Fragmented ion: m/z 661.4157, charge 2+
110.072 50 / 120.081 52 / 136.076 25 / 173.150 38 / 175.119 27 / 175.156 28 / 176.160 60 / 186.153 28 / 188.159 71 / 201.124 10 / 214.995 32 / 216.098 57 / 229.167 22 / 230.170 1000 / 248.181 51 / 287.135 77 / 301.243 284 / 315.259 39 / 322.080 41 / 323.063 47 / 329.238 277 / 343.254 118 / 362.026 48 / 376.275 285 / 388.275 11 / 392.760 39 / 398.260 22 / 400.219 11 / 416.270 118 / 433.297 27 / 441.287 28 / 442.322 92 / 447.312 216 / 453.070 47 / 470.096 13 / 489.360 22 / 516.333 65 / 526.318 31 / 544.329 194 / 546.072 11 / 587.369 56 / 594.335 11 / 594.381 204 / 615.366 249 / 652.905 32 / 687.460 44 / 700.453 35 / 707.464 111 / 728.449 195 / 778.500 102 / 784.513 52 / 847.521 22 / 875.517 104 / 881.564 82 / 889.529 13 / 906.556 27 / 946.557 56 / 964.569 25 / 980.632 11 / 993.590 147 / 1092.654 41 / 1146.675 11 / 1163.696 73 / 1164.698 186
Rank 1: [+229.1629]-VSQALFAK[+229.1629] (confidence 99%)
Elemental formula: C56[13C]8H106N12[15N]2O15 | Calculated mass: 1320.8171 Da | Precursor mass error: -0.2 ppm | Intensity explained: 72% | Bond coverage: 7 of 7 | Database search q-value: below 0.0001 | Observed mass: 1320.817 Da | Order not fixed by the main ion series: none
Peak labels: cleaved tag (230.17), y1 (376.28), a1 (301.24), b1 (329.24), b4 (615.37), y2 (447.31), y3 (594.38), b5 (728.45), b3 (544.33), y7 (993.59), b2 (416.27), y4 (707.46), b6 (875.52), y5 (778.50), internal SQA (287.14), a3 (516.33), internal SQ (216.10), b7 (946.56), a4 (587.37), F immonium (120.08), a5 (700.45), prec-NH3 2+ (652.91), b3-H2O (526.32), y6 (906.56), a6 (847.52), b2-H2O (398.26), y6-NH3 (889.53), a2 (388.28), internal SQAL (400.22)

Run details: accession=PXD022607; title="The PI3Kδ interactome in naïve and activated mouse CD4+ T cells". Material from Mus musculus was analysed. Conditions of this sample: material: CD4+ T cell blasts; extract: streptavidin affinity purification; mixed: p110δ-AviTag vs control pull-down, unstimulated vs TCR-stimulated. The proteins had been digested by trypsin. The spectra come from Q Exactive Plus, and fragmentation was by HCD.